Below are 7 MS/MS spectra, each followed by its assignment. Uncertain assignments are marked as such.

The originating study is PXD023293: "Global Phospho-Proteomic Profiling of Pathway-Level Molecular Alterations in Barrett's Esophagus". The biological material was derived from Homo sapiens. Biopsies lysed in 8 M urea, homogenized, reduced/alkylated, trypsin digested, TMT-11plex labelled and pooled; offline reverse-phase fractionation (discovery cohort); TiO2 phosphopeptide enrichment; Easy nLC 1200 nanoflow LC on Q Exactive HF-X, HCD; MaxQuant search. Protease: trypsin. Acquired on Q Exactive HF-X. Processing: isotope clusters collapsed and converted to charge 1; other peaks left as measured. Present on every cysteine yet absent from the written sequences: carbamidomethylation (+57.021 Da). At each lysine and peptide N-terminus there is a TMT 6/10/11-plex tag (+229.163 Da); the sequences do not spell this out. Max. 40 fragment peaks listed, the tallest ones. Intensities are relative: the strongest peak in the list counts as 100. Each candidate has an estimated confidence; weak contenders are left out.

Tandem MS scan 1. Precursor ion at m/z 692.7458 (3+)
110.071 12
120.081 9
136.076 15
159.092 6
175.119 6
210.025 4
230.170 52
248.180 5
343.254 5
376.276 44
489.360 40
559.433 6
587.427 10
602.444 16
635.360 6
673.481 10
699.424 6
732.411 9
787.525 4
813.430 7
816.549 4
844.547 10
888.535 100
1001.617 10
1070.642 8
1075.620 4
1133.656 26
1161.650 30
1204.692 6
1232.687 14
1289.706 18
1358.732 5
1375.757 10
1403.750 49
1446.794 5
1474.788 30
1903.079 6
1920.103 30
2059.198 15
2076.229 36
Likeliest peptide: KWDICAGNAILK
Confidence: 99%
Elemental formula: C86[13C]12H161N20[15N]3O23S
Monoisotopic mass: 2075.2170 Da
Intensity explained: 78%
Backbone bonds with an ion: 10 of 11
Protein: Golgi-resident adenosine 3',5'-bisphosphate 3'-phosphatase (BPNT2, Q9NX62)
Species: Homo sapiens
Fragment ions: 376.276: y1+ +K; 489.360: y2+ +L; 602.444: y3+ +I; 673.481: y4+ +A; 787.525: y5+ +N; 844.547: y6+ +G; 1075.620: y8+ +CA; 587.427: b1+ +K; 888.535: b3+ +WD; 1001.617: b4+ +I; 1161.650: b5+ +C; 1232.687: b6+ +A; 1289.706: b7+ +G; 1403.750: b8+ +N; 1474.788: b9+ +A; 559.433: a1+; 1133.656: a5+; 1204.692: a6+; 1375.757: a8+; 1446.794: a9+; 2076.229: p+; 159.092: imm. W; 230.170: intact tag

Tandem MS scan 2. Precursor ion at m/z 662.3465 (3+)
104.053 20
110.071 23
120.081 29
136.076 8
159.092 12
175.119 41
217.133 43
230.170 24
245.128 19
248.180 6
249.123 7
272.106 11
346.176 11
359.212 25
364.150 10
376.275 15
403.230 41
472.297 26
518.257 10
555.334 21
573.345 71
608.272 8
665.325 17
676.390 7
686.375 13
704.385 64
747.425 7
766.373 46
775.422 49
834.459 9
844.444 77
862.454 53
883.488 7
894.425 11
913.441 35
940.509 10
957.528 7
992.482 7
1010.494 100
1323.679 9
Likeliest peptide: ELTMASLPFTFDVER
Confidence: 99%
Elemental formula: C87[13C]4H142N19[15N]O27S
Monoisotopic mass: 1984.0179 Da
Intensity explained: 89%
Backbone bonds with an ion: 13 of 14
Protein: 5'-3' exoribonuclease 2 (XRN2, Q9H0D6)
Species: Homo sapiens
Fragment ions: 175.119: y1+ +R; 403.230: y3+ +VE; 518.257: y4+ +D; 665.325: y5+ +F; 766.373: y6+ +T; 913.441: y7+ +F; 1010.494: y8+ +P; 359.212: b1+ +E; 472.297: b2+ +L; 573.345: b3+ +T; 704.385: b4+ +M; 775.422: b5+ +A; 862.454: b6+ +S; 992.482: y8-H2O+; 555.334: b3-H2O+; 686.375: b4-H2O+; 844.444: b6-H2O+; 957.528: b7-H2O+; 676.390: a4+; 747.425: a5+; 834.459: a6+; 217.133: int. PF-CO; 245.128: int. PF; 249.123: int. FT; 346.176: int. PFT; 364.150: int. TFD; 608.272: int. PFTFD; 104.053: imm. M; 120.081: imm. F; 230.170: intact tag

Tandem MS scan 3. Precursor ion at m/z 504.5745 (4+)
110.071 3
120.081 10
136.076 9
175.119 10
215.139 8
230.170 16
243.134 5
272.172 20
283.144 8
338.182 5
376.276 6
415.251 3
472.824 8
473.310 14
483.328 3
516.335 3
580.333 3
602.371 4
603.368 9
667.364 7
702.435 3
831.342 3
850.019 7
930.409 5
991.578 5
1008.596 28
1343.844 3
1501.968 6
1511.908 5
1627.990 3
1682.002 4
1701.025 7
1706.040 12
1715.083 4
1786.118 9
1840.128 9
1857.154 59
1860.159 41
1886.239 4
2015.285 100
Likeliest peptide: ANVGAGKKPKE
Confidence: 90%
Elemental formula: C79[13C]16H163N19[15N]4O23
Monoisotopic mass: 2014.2710 Da
Intensity explained: 28%
Backbone bonds with an ion: 4 of 10
Protein: Small ribosomal subunit protein eS24 (RPS24, P62847)
Species: Homo sapiens
Fragment ions: 602.371: y3+ +PKE; 1501.968: y8+; 1715.083: y10+ +NV; 415.251: b2+ +AN; 2015.285: p+; 230.170: intact tag

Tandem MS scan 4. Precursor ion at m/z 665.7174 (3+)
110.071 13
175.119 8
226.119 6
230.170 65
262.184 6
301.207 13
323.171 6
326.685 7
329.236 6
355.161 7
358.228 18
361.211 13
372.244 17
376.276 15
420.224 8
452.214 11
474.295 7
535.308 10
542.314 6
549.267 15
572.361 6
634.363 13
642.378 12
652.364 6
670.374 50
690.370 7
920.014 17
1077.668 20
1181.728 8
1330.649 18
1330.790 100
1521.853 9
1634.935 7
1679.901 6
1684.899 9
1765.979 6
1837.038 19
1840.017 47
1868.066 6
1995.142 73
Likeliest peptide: MISEIDKEGTGK
Confidence: 90%
Elemental formula: C78[13C]12H154N17[15N]3O27S
Monoisotopic mass: 1994.1327 Da
Intensity explained: 31%
Backbone bonds with an ion: 5 of 11
Protein: Centrin-2 (CETN2, P41208)
Species: Homo sapiens
Fragment ions: 376.276: y1+ +K; 1077.668: y6+; 1521.853: y10+; 1634.935: y11+ +I; 361.211: b1+ +M; 474.295: b2+ +I; 690.370: b4+ +SE; 1995.142: p+; 230.170: intact tag

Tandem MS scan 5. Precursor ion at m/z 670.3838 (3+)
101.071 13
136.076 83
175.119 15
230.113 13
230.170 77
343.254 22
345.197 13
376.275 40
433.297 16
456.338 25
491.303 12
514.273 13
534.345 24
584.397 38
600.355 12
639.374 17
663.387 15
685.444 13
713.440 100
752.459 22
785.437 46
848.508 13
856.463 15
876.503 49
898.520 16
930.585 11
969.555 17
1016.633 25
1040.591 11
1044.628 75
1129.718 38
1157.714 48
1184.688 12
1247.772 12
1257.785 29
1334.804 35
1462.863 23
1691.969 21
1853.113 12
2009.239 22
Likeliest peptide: ELQGQIAAITGIAPGGQR
Confidence: 90%
Elemental formula: C84[13C]4H150N25[15N]O27
Monoisotopic mass: 2008.1268 Da
Intensity explained: 21%
Backbone bonds with an ion: 8 of 17
Protein: Ubiquitin thioesterase OTU1 (YOD1, Q5VVQ6)
Species: Homo sapiens
Fragment ions: 175.119: y1+ +R; 514.273: y5+; 856.463: y9+; 600.355: b3+ +ELQ; 785.437: b5+ +GQ; 898.520: b6+ +I; 969.555: b7+ +A; 1040.591: b8+ +A; 101.071: imm. Q; 230.170: intact tag

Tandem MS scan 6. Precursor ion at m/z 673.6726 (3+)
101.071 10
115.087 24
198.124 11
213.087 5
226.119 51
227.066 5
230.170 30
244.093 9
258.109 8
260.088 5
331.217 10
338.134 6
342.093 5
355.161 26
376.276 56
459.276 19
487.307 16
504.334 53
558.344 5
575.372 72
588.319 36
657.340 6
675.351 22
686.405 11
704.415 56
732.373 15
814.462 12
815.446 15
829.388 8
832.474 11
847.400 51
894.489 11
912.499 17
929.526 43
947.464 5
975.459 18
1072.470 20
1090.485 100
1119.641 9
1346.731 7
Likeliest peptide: TQESGDQDPQEAQK
Confidence: 99%
Elemental formula: C77[13C]8H137N21[15N]2O33
Monoisotopic mass: 2017.9958 Da
Intensity explained: 93%
Backbone bonds with an ion: 13 of 13
Protein: Ladinin-1 (LAD1, O00515)
Species: Homo sapiens
Fragment ions: 376.276: y1+ +K; 504.334: y2+ +Q; 575.372: y3+ +A; 704.415: y4+ +E; 832.474: y5+ +Q; 929.526: y6+ +P; 331.217: b1+ +T; 459.276: b2+ +Q; 588.319: b3+ +E; 675.351: b4+ +S; 732.373: b5+ +G; 847.400: b6+ +D; 975.459: b7+ +Q; 1090.485: b8+ +D; 487.307: y2-NH3+; 558.344: y3-NH3+; 686.405: y4-H2O+; 814.462: y5-H2O+; 815.446: y5-NH3+; 912.499: y6-NH3+; 657.340: b4-H2O+; 829.388: b6-H2O+; 1072.470: b8-H2O+; 947.464: a7+; 198.124: int. PQ-CO; 213.087: int. DP; 226.119: int. PQ; 244.093: int. DQ; 258.109: int. QE; 260.088: int. SGD; 355.161: int. PQE; 101.071: imm. Q; 230.170: intact tag

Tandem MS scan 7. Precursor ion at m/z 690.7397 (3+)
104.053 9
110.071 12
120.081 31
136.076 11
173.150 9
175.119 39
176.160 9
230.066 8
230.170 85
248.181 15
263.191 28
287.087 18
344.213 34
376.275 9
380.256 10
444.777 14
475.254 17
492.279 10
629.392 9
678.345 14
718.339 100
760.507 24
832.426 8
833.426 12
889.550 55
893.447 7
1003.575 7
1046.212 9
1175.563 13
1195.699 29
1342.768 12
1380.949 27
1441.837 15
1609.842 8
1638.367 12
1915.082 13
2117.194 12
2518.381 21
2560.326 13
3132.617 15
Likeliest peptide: SVRPGVAIADFVIFPPR
Confidence: 70%
Other candidates: other - 30%
Fragment ions: 175.119: y1+ +R; 1195.699: b10+; 1342.768: b11+ +F; 1441.837: b12+ +V; 120.081: imm. F; 230.170: intact tag